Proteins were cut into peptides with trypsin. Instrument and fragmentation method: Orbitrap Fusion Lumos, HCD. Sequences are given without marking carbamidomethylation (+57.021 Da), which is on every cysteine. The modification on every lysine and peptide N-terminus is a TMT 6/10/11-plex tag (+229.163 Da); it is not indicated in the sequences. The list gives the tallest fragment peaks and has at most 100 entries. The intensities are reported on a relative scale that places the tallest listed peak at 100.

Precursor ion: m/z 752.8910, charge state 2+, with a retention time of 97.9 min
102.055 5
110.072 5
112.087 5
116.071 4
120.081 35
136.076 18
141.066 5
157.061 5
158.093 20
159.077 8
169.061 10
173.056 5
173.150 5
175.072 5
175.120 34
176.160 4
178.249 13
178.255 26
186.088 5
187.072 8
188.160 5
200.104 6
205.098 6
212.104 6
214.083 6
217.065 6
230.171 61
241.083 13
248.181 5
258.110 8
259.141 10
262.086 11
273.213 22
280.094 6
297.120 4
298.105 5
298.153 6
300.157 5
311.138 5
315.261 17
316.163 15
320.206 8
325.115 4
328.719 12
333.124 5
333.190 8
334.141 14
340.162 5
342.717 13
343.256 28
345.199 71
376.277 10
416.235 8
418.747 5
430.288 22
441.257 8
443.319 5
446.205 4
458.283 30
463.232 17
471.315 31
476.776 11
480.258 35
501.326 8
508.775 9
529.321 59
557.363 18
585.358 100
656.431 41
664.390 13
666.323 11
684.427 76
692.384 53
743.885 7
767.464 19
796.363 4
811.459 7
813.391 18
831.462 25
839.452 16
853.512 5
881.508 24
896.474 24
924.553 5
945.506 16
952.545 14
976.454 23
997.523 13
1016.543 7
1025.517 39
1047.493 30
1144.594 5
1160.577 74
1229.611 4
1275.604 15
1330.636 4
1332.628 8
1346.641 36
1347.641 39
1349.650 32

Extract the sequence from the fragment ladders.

Precursor at m/z 752.8910 and 2+, hence neutral mass 1503.767 Da.

The y series is read from the C-terminus and starts from water plus a proton (19.018):
y1 175.120: +156.102 = R
y3 333.190: +158.070 = possibly A + S, or G + T
y4 480.258: +147.068 = F
y 666.323: +186.065 = possibly W, or A + D, or E + G
y 813.391: +147.068 = F
y 976.454: +163.063 = Y
y 1047.493: +71.039 = A
y 1160.577: +113.084 = L/I
From the last y ion to the whole peptide (MH+): 344.20 = D with the terminal +229.16

We read the b series from the N-terminus, starting from a proton (1.007):
b1 345.199: +344.192 = D with the terminal +229.16
b2 458.283: +113.084 = L/I
b3 529.321: +71.038 = A
b4 692.384: +163.063 = Y
b5 839.452: +147.068 = F
b6 896.474: +57.022 = G
b7 1025.517: +129.043 = E
b9 1229.611: +204.094 = possibly F + G
Remainder from the last b ion to MH+ minus water: 257.15 = possibly R + T

Joining the ladders at b 1229.611 and y 333.190: 57.02 = G
Joining the ladders at b 1229.611 and y 175.120: 101.05 = T

Spectrum assigned to DLAYFGEFGTR (calc. 1503.756 Da). The mass differences alone cannot distinguish L from I.

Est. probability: 0.99
Annotation: 175.120 is y1 | 333.190 is y3 | 480.258 is y4 | 666.323 is y6 | 813.391 is y7 | 976.454 is y8 | 1047.493 is y9 | 1160.577 is y10 | 345.199 is b1 | 458.283 is b2 | 529.321 is b3 | 692.384 is b4 | 839.452 is b5 | 896.474 is b6 | 1025.517 is b7 | 1229.611 is b9 | 158.093 is y1-NH3 | 259.141 is y2-NH3 | 316.163 is y3-NH3 | 463.232 is y4-NH3 | 796.363 is y7-NH3 | 430.288 is a2 | 501.326 is a3 | 664.390 is a4 | 811.459 is a5 | 997.523 is a7 | 743.885 is p-H2O^2 | 141.066 is internal GT-H2O | 159.077 is internal GT | 169.061 is internal GE-H2O | 187.072 is internal GE | 205.098 is internal FG | 311.138 is internal YF | 334.141 is internal FGE | 102.055 is Imm-E | 112.087 is Imm-R-NH3 | 120.081 is Imm-F | 136.076 is Imm-Y | 230.171 is intact tag